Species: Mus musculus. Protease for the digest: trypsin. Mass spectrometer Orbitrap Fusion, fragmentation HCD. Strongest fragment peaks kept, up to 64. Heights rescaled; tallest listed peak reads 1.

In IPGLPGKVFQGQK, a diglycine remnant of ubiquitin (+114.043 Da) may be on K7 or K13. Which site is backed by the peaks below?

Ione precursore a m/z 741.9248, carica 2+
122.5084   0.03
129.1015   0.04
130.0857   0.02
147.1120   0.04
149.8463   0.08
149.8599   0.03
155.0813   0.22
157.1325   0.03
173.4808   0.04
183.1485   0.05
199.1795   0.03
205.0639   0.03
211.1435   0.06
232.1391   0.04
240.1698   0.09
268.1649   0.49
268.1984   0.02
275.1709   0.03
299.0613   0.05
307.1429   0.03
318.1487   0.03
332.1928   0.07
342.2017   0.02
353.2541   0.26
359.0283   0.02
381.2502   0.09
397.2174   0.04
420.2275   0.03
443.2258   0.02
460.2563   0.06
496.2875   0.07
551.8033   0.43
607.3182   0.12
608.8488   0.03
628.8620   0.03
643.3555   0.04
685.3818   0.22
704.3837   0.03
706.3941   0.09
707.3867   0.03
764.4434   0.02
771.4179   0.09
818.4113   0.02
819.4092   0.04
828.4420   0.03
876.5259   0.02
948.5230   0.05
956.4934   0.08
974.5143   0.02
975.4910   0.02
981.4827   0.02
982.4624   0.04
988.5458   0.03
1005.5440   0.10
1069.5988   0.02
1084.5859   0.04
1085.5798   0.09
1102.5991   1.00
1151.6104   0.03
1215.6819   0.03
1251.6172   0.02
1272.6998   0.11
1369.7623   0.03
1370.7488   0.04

The modification lies on K7, hence IPGLPGK[GG]VFQGQK. What is seen for y3 at 332.1928, y5 at 607.3182 and y6 at 706.3941 fits K7 and does not fit K13.

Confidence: 99%
Peak assignments: 129.1015 y1-H2O, 130.0857 y1-NH3, 147.1120 y1, 155.0813 internal PG, 183.1485 a2, 211.1435 b2, 240.1698 a3, 268.1649 b3, 275.1709 y2, 332.1928 y3, 353.2541 a4, 381.2502 b4, 397.2174 internal PGK[GG], 443.2258 y4-NH3, 496.2875 internal PGK[GG]V, 551.8033 y9++, 607.3182 y5, 643.3555 internal PGK[GG]VF, 685.3818 y12++, 706.3941 y6, 771.4179 internal PGK[GG]VFQ, 876.5259 b8, 948.5230 y7, 1005.5440 y8, 1085.5798 y9-NH3, 1102.5991 y9, 1215.6819 y10, 1272.6998 y11, 1369.7623 y12